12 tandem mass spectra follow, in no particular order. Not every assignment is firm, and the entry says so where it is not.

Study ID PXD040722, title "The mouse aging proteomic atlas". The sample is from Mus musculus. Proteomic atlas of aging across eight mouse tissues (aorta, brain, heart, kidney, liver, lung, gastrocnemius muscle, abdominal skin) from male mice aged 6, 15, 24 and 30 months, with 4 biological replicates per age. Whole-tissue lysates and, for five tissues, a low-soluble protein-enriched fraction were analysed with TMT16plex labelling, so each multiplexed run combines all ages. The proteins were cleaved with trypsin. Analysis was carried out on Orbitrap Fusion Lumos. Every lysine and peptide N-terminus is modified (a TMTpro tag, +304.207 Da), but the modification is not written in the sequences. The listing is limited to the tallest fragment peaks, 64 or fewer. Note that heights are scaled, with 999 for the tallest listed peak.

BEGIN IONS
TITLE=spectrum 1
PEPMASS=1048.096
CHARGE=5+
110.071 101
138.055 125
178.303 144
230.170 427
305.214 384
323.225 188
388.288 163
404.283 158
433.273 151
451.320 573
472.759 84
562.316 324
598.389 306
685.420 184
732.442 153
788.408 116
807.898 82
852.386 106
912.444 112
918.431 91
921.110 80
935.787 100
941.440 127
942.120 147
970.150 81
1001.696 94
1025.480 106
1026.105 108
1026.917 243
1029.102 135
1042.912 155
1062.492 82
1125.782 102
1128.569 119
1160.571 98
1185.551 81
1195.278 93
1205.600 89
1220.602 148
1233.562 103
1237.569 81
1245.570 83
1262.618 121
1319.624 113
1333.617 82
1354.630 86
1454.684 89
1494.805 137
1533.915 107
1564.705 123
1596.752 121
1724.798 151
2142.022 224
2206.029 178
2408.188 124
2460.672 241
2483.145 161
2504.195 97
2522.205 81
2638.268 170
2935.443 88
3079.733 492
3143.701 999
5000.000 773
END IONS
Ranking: no peptide assigned
Neutral mass: 5235.444 Da

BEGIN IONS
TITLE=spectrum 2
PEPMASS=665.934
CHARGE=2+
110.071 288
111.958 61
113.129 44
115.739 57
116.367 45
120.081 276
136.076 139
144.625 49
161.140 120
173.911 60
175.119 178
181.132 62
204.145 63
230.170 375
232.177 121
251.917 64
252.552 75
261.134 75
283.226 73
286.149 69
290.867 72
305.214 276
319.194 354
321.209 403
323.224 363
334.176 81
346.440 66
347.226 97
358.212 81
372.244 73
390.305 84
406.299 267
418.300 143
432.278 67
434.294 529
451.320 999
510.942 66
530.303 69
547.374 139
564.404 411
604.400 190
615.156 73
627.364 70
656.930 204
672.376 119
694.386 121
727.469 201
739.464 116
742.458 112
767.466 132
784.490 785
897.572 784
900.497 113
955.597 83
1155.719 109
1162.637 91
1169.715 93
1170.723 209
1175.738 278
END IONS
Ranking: no confident match
Neutral mass: 1329.853 Da

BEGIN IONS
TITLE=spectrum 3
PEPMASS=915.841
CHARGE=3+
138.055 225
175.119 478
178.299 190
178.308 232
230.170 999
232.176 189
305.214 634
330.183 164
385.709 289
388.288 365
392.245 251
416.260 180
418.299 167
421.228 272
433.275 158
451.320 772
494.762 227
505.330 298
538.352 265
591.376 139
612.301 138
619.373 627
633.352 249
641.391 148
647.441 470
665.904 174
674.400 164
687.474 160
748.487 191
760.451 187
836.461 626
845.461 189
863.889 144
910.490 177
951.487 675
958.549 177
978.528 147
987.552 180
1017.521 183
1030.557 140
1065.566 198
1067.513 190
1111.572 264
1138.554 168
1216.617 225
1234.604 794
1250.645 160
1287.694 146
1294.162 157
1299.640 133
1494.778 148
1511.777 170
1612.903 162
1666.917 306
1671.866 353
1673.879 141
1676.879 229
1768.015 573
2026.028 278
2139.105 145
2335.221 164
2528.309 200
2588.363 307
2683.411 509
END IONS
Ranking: no peptide assigned
Neutral mass: 2744.501 Da

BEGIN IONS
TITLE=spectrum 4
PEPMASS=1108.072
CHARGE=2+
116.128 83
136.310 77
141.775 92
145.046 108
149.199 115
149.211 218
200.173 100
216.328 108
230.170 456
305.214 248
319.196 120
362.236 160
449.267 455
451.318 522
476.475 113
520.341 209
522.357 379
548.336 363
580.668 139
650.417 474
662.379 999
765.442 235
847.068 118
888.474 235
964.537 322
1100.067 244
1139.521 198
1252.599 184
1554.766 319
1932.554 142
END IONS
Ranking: no reliable match
Neutral mass: 2214.129 Da

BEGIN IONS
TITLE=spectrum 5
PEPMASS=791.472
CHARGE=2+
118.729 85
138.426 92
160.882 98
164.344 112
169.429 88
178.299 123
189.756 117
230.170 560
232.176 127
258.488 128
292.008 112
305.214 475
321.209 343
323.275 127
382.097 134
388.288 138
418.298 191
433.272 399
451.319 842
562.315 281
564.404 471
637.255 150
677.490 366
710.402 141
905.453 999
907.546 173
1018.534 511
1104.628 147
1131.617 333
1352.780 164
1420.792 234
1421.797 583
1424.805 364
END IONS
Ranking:
1) QELDDILK - highly likely, 90%
Mods: only the fixed ones
Calculated mass: 1580.9271 Da
Backbone bonds with an ion: 6 of 7
Neutral mass: 1580.929 Da
Peaks accounted for: 905.453 = b5 | 451.319 = y1 | 1018.534 = b6 | 305.214 = whole tag | 564.404 = y2 | 433.272 = b1 | 677.490 = y3 | 1131.617 = b7 | 562.315 = b2 | 907.546 = y5

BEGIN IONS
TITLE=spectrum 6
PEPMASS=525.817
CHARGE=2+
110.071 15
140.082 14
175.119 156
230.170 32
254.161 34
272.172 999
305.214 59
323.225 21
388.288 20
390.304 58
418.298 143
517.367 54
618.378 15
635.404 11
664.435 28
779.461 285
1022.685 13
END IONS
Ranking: no reliable match
Neutral mass: 1049.619 Da

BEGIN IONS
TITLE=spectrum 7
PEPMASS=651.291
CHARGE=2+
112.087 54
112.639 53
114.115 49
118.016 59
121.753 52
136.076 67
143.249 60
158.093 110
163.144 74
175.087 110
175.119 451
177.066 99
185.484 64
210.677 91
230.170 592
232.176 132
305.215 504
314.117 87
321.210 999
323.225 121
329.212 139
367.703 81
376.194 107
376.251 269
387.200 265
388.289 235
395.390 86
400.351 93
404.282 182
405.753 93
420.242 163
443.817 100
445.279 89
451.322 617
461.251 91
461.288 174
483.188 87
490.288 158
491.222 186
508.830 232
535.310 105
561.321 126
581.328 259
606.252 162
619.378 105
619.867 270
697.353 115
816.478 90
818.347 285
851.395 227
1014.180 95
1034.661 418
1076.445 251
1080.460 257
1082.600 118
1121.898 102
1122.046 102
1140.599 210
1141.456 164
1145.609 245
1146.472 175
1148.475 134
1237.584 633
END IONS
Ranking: no confident match
Neutral mass: 1300.567 Da

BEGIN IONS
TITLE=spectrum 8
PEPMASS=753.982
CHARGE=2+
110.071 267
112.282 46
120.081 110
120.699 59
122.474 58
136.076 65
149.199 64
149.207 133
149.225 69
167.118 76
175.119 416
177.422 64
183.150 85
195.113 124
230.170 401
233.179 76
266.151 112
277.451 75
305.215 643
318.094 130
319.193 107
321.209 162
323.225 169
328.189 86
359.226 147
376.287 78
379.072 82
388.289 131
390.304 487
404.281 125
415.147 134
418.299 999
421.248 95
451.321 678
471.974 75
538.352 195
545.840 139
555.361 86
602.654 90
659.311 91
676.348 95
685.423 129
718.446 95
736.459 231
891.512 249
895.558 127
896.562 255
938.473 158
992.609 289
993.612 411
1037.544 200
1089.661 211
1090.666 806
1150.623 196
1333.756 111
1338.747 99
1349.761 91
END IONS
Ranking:
1) LPPPLFSK - highly likely, 85%
2) something else - less likely, 15%
Mods: only the fixed ones
Calculated mass: 1505.9467 Da
Backbone bonds with an ion: 6 of 7
Organism: Mus musculus
Neutral mass: 1505.949 Da
Peaks accounted for: 418.299 = b1 | 451.321 = y1 | 305.215 = whole tag | 390.304 = a1 | 992.609 = y6 | 1089.661 = y7 | 538.352 = y2 | 685.423 = y3 | 895.558 = y5 | 120.081 = imm F

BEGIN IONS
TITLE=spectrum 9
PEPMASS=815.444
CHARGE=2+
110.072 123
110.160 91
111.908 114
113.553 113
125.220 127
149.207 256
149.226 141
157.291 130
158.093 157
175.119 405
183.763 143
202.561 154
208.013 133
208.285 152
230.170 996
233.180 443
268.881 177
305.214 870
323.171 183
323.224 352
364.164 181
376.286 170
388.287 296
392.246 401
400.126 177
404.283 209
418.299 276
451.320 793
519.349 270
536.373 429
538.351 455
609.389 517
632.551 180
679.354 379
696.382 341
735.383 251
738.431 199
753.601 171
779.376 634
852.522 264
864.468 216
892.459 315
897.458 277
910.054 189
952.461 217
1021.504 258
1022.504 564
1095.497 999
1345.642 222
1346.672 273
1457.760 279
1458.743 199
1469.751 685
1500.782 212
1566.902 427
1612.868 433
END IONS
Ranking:
1) SEEELEASK - highly likely, 85%
2) something else - less likely, 15%
Mods: only the fixed ones
Calculated mass: 1628.8754 Da
Backbone bonds with an ion: 6 of 8
Organism: Mus musculus
Neutral mass: 1628.873 Da
Peaks accounted for: 305.214 = whole tag | 451.320 = y1 | 779.376 = b4 | 609.389 = y3 | 538.351 = y2 | 392.246 = b1 | 892.459 = b5 | 1021.504 = b6 | 864.468 = a5 | 738.431 = y4

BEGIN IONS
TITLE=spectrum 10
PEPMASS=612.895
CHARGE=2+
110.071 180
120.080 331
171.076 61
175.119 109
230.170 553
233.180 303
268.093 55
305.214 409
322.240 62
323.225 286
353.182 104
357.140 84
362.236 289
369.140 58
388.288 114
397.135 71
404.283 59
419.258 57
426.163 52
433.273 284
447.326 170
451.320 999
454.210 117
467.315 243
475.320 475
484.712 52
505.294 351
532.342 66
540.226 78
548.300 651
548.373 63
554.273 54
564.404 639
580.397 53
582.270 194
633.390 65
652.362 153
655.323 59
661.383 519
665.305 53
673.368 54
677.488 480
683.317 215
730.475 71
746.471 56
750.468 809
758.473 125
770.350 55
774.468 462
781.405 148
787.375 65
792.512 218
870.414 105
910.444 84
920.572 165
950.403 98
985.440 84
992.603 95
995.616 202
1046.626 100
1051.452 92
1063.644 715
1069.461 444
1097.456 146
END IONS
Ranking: unassigned
Neutral mass: 1223.775 Da

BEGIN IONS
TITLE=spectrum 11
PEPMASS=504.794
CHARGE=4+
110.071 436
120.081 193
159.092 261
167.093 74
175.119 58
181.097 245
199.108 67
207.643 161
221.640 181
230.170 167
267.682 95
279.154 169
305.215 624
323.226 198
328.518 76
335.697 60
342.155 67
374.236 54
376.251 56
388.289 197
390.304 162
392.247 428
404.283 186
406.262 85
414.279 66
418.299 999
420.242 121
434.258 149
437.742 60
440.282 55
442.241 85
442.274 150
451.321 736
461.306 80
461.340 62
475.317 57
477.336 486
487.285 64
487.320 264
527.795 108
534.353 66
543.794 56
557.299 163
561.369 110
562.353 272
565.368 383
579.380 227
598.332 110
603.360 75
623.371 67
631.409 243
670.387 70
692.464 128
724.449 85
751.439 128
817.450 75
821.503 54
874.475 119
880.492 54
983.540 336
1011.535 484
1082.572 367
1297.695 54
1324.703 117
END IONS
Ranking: no confident match
Neutral mass: 2015.147 Da

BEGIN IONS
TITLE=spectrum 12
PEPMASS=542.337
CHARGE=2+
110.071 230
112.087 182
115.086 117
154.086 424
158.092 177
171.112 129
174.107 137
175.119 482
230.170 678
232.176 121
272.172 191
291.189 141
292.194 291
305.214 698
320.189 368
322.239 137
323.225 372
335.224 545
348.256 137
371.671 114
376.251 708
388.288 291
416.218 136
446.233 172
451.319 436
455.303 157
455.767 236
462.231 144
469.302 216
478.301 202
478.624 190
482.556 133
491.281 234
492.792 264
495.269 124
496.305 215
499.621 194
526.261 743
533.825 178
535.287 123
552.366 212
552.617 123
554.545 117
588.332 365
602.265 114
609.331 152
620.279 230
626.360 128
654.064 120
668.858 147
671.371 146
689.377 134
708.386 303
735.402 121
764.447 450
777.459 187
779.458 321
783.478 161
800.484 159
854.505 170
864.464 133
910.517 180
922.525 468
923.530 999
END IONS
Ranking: no reliable match
Neutral mass: 1082.659 Da